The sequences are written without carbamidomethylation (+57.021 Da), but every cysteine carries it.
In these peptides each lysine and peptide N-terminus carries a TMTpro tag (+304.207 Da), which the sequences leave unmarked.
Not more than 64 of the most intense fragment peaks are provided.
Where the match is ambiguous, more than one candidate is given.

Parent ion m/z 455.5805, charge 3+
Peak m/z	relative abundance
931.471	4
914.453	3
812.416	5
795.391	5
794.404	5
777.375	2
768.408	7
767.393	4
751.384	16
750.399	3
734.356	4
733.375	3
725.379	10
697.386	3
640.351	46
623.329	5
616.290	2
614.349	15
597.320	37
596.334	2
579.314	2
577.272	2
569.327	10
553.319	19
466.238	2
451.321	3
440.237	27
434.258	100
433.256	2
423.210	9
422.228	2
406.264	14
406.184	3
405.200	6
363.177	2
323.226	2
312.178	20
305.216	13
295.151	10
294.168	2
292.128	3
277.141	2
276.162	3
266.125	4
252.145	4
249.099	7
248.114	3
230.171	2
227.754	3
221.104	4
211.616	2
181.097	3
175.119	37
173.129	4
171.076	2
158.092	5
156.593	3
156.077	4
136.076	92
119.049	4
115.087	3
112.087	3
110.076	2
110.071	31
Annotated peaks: 175.119 y1 +R, 312.178 y2 +H, 156.593 y2++, 440.237 y3 +Q, 553.319 y4 +L, 640.351 y5 +S, 768.408 y6 +Q, 931.471 y7 +Y, 466.238 y7++, 434.258 b1 +E, 597.320 b2 +Y, 725.379 b3 +Q, 812.416 b4 +S, 158.092 y1-NH3, 294.168 y2-H2O, 295.151 y2-NH3, 422.228 y3-H2O, 423.210 y3-NH3, 623.329 y5-NH3, 750.399 y6-H2O, 751.384 y6-NH3, 914.453 y7-NH3, 579.314 b2-H2O, 794.404 b4-H2O, 795.391 b4-NH3, 406.264 a1, 569.327 a2, 697.386 a3, 266.125 QH internal, 292.128 YQ internal, 110.071 imm(H), 112.087 imm(R-NH3), 136.076 imm(Y), 305.216 intact tag
Best match: EYQSLQHR
Posterior probability: 99%
Calculated monoisotopic mass: 1363.7169 Da
Mass error: +2.0 ppm
Share of listed intensity explained: 84%
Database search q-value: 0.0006
Protein match: REST corepressor 3 (RCOR3, Q9P2K3)
Order taken from the database: none

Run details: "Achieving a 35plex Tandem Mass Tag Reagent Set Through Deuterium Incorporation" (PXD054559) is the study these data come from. organism=Homo sapiens. Protease for the digest: trypsin. Acquired with HCD fragmentation.